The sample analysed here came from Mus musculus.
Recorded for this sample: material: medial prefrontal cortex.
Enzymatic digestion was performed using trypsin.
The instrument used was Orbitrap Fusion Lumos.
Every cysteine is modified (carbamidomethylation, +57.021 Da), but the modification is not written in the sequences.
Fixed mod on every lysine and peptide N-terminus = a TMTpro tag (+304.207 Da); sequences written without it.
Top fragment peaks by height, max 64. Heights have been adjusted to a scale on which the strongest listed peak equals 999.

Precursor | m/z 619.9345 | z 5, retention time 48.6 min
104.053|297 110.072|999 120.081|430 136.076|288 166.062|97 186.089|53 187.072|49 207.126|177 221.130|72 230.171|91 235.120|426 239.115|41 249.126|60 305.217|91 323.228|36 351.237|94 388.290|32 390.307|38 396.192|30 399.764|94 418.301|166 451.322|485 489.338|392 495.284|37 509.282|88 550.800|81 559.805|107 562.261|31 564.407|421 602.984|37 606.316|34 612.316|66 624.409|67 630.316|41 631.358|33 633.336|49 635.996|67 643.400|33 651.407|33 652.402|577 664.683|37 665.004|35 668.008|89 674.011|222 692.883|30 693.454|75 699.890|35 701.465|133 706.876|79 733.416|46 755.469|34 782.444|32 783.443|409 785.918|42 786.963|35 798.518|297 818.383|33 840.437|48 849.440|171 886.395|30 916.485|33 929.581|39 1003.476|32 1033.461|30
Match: LAYMPHTFFIGDHANMFPHLK [near certain]
Formula: C134[13C]14H217N31[15N]4O33S2 | Calculated monoisotopic mass: 3094.6171 Da | Precursor mass error: +6.1 ppm | Intensity explained: 86% | Bonds covered: 17 of 20 | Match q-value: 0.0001 | Protein match: UDP-N-acetylglucosamine--peptide N-acetylglucosaminyltransferase 110 kDa subunit (Ogt, Q8CGY8) | Residues: 696-716
Fragment annotation:
451.322 y1+
564.407 y2+
701.465 y3+
351.237 y3++
798.518 y4+
399.764 y4++
631.358 y8++
699.890 y9++
785.918 y11++
418.301 b1+
489.338 b2+
652.402 b3+
783.443 b4+
509.282 b6++
559.805 b7++
633.336 b8++
706.876 b9++
849.440 b12++
612.316 b13+++
635.996 b14+++
674.011 b15+++
550.800 b7-H2O++
840.437 b12-H2O++
390.307 a1+
624.409 a3+
186.089 internal-AN
207.126 internal-PH-CO
221.130 internal-TF-CO
235.120 internal-PH
239.115 internal-HT
249.126 internal-TF
396.192 internal-TFF
104.053 immonium M
110.072 immonium H
120.081 immonium F
136.076 immonium Y
305.217 cleaved tag